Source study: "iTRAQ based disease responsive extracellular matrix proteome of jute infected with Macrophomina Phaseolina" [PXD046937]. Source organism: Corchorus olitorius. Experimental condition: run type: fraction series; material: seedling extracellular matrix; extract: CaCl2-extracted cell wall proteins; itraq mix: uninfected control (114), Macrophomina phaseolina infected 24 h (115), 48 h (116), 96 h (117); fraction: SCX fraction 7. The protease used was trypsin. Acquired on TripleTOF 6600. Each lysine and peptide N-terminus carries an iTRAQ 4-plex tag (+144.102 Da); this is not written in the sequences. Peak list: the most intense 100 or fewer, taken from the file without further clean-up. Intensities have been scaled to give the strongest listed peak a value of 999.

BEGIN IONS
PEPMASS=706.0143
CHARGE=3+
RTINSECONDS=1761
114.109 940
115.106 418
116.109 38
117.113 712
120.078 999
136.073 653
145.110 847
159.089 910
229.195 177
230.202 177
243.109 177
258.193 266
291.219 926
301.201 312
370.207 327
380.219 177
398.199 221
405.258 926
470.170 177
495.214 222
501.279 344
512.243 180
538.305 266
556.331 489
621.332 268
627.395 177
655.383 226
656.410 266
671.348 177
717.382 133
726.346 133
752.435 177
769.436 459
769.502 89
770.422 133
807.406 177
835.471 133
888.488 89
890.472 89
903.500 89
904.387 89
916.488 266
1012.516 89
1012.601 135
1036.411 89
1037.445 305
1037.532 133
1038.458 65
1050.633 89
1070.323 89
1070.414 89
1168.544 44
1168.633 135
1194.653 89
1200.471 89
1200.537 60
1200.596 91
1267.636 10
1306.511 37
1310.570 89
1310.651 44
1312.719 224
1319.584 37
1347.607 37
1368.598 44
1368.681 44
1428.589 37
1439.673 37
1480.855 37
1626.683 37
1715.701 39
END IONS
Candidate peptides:
1. IPSNVNFYDDWTDNK (confidence 99%)
Elemental formula: C90[13C]6H138N22[15N]2O30
Error: +2.7 ppm
Explained intensity: 68%
Cleavages seen: 10 of 14
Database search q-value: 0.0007
Protein: Plastocyanin-like protein (COLO4_35095, A0A1R3GI86)
Species: Corchorus olitorius
Observed mass: 2115.021 Da
Order not shown by the fragments: P2-N4, T12-D13
Marked peaks: y1 at 291.219, y2 at 405.258, y4 at 621.332, y5 at 807.406, y7 at 1037.445, y8 at 1200.537, y9 at 1347.607, b1 at 258.193, b4 at 556.331, b5 at 655.383, b6 at 769.436, b7 at 916.488, b4-H2O at 538.305, b6-NH3 at 752.435, a1 at 230.202, a5 at 627.395, internal PSNV at 398.199, internal PSNVN at 512.243, immonium F at 120.078, immonium Y at 136.073, immonium W at 159.089, tag ion at 145.110, reporter ion at 114.109, reporter ion at 115.106, reporter ion at 116.109, reporter ion at 117.113, y7 M+1 at 1038.458